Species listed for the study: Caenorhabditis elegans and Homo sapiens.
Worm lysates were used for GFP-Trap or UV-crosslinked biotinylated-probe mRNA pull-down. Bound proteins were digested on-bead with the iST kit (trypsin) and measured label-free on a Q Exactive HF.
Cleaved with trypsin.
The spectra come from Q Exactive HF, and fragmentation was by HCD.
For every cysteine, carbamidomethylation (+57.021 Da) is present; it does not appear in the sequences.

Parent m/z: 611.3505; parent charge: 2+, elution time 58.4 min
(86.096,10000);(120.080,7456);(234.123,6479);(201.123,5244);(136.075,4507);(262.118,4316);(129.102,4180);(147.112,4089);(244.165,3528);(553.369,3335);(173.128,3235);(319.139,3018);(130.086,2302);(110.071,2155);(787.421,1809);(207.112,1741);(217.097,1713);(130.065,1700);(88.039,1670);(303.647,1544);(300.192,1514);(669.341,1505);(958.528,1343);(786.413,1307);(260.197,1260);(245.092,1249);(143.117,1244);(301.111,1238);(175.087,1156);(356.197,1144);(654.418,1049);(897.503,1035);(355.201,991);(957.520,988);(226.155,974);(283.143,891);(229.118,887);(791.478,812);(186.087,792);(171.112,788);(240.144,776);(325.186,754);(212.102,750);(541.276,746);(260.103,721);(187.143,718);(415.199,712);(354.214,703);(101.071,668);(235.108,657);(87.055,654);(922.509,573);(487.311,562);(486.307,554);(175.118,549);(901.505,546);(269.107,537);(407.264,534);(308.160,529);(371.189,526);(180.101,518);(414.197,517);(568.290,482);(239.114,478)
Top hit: SLVMHTPPVLK
How sure: near certain, 99%
Modified residues: none
Molecular formula: C56H96N14O14S
Monoisotopic mass: 1220.6951 Da
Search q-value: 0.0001
Source protein: Proliferation marker protein Ki-67 (MKI67, P46013)
Position in protein: 538-548
Taxon: Homo sapiens
Observed mass: 1220.686 Da
Order not shown by the fragments: S1-L2, P7-V9
Peaks accounted for:
(86.096,10000) immonium L/I;(120.080,7456) unknown;(234.123,6479) unknown;(201.123,5244) b2;(136.075,4507) unknown;(262.118,4316) unknown;(129.102,4180) y1-H2O;(147.112,4089) y1;(244.165,3528) unknown;(553.369,3335) y5;(173.128,3235) a2;(319.139,3018) unknown;(130.086,2302) y1-NH3;(110.071,2155) immonium H;(787.421,1809) unknown;(207.112,1741) unknown;(217.097,1713) unknown;(130.065,1700) unknown;(88.039,1670) unknown;(303.647,1544) unknown;(300.192,1514) b3;(669.341,1505) b6;(958.528,1343) unknown;(786.413,1307) unknown;(260.197,1260) y2;(245.092,1249) unknown;(143.117,1244) unknown;(301.111,1238) unknown;(175.087,1156) unknown;(356.197,1144) unknown;(654.418,1049) y6;(897.503,1035) unknown;(355.201,991) unknown;(957.520,988) unknown;(226.155,974) unknown;(283.143,891) unknown;(229.118,887) unknown;(791.478,812) y7;(186.087,792) unknown;(171.112,788) unknown;(240.144,776) unknown;(325.186,754) unknown;(212.102,750) unknown;(541.276,746) unknown;(260.103,721) unknown;(187.143,718) unknown;(415.199,712) unknown;(354.214,703) unknown;(101.071,668) unknown;(235.108,657) unknown;(87.055,654) unknown;(922.509,573) y8;(487.311,562) unknown;(486.307,554) unknown;(175.118,549) unknown;(901.505,546) unknown;(269.107,537) unknown;(407.264,534) int(PPVL);(308.160,529) unknown;(371.189,526) unknown;(180.101,518) unknown;(414.197,517) unknown;(568.290,482) b5;(239.114,478) unknown